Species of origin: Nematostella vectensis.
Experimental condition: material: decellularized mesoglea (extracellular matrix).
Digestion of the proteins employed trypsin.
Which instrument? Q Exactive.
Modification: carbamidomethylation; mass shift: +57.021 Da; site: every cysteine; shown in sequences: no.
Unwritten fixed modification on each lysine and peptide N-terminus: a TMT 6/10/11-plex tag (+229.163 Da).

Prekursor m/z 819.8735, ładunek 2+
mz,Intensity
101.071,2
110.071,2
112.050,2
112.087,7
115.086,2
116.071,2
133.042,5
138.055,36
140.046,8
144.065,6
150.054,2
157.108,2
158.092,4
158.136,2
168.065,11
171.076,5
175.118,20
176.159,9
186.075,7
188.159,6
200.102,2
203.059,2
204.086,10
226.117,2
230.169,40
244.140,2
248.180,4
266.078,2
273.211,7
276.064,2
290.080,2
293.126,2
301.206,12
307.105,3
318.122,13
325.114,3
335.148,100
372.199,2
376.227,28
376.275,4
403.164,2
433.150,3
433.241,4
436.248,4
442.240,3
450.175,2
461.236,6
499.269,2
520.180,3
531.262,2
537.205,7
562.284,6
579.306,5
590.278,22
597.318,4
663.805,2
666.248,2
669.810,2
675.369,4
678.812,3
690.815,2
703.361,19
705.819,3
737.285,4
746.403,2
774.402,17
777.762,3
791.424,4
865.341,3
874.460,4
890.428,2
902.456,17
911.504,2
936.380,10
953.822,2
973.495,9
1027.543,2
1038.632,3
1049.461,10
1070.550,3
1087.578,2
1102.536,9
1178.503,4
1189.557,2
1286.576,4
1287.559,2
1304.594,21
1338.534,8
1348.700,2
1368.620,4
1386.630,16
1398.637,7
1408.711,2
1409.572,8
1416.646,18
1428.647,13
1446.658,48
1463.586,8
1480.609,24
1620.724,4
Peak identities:
| m/z | ion |
|---|---|
| 175.118 | y1 +R |
| 335.148 | y2 +C |
| 450.175 | y3 +D |
| 537.205 | y4 +S |
| 666.248 | y5 +E |
| 737.285 | y6 +A |
| 865.341 | y7 +Q |
| 936.380 | y8 +A |
| 1049.461 | y9 +L |
| 1178.503 | y10 +E |
| 1338.534 | y11 +C |
| 301.206 | b1 +A |
| 461.236 | b2 +C |
| 590.278 | b3 +E |
| 703.361 | b4 +L |
| 774.402 | b5 +A |
| 902.456 | b6 +Q |
| 973.495 | b7 +A |
| 1102.536 | b8 +E |
| 1189.557 | b9 +S |
| 1304.594 | b10 +D |
| 157.108 | y1-H2O |
| 158.092 | y1-NH3 |
| 318.122 | y2-NH3 |
| 433.150 | y3-NH3 |
| 520.180 | y4-NH3 |
| 1286.576 | b10-H2O |
| 1287.559 | b10-NH3 |
| 273.211 | a1 |
| 433.241 | a2 |
| 562.284 | a3 |
| 675.369 | a4 |
| 746.403 | a5 |
| 874.460 | a6 |
| 200.102 | internal-AQ |
| 276.064 | internal-DC |
| 290.080 | internal-CE |
| 403.164 | internal-CEL |
| 101.071 | imm(Q) |
| 112.087 | imm(R-NH3) |
| 133.042 | imm(C(cam)) |
| 230.169 | intact tag |
Best candidate: ACELAQAESDCR (confident)
Modified residues: only the fixed ones; Elemental formula: C61[13C]4H108N19[15N]O25S2; Calculated mass: 1637.7340 Da; Precursor mass error: -1.0 ppm; From protein: RIB43A-like with coiled-coils protein 2 (NEMVEDRAFT_v1g233903, A7RFW4); Location: 196-207; Organism: Nematostella vectensis; Precursor neutral mass: 1637.732 Da; Order not fixed by the main ion series: none